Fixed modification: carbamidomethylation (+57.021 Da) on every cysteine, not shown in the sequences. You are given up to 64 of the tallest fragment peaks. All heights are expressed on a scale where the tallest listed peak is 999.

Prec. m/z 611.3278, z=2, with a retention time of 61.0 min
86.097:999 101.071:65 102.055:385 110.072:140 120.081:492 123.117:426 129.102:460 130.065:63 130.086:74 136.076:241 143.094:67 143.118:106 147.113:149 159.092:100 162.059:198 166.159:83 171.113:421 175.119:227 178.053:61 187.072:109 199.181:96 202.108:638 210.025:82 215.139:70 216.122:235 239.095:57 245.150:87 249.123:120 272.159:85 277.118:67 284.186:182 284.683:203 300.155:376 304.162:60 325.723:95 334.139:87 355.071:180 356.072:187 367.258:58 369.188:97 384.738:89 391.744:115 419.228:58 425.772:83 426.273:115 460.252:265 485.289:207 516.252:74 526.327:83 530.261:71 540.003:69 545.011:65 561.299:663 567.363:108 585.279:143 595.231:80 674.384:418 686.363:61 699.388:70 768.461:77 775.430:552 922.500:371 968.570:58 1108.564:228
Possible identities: {"LGEFTITGVER": "99%"}
Modified residues: none | Calculated monoisotopic mass: 1220.6401 Da | Precursor error: +0.8 ppm | Matched intensity: 51% | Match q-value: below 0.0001 | Protein match: Molecular chaperones HSP70/HSC70, HSP70 superfamily (HSP, D7FNT3) | Position in protein: 488-498 | Species: Ectocarpus siliculosus | Order not shown by the fragments: G8-V9
Peak identities: immonium L/I at 86.097, y5 at 561.299, y7 at 775.430, immonium F at 120.081, b2 at 171.113, y6 at 674.384, immonium E at 102.055, b3 at 300.155, y8 at 922.500, y4 at 460.252, y10 at 1108.564, y1 at 175.119, int. FT at 249.123, int. GE at 187.072, a2 at 143.118, int. GEF at 334.139, a3 at 272.159, b5-H2O at 530.261, int. TI at 215.139, int. EF at 277.118, y2 at 304.162

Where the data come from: Biological source: Ectocarpus siliculosus. The sample: strain: Ec32; material: histones from isolated nuclei; extract: acid-extracted histones, SDS-PAGE gel band, protease digest. Protease: trypsin. MS2 spectra: HCD, acquired on Q Exactive HF-X.